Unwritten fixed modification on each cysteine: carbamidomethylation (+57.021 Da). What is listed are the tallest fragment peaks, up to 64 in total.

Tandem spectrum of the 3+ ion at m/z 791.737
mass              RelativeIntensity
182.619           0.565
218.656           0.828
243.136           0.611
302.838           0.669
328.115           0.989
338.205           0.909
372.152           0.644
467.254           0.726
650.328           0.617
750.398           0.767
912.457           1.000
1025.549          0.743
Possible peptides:
* (-17.03)-QILEAAPDDIDALIYVTSWTR [0.90]
PTMs: cyclisation to pyroglutamate on the N-terminus | Molecular formula: C108H165N25O35 | Theoretical neutral mass: 2372.1900 Da | Bonds covered: 5 of 20 | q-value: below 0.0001 | From protein: Exported protein (PMI2504, B4EWX2) | Protein positions: 127-147 | Organism: Proteus mirabilis | Neutral mass: 2372.189 Da | Residues the ladder does not order: Q1-L3, A5-L13, Y15-V16, T17-R21
Peaks accounted for: [(243.136, "int LE"), (328.115, "int PDD"), (338.205, "b3"), (467.254, "b4"), (650.328, "y5"), (912.457, "y7"), (1025.549, "y8")]

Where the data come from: Organisms in this study: Candida albicans and Proteus mirabilis HI4320. Conditions of this sample: strain: HI4320; medium: KBM cell culture medium; treatment: none (unconditioned medium); time: 5 h. Proteins were proteolysed with trypsin. MS/MS acquired on Q Exactive HF.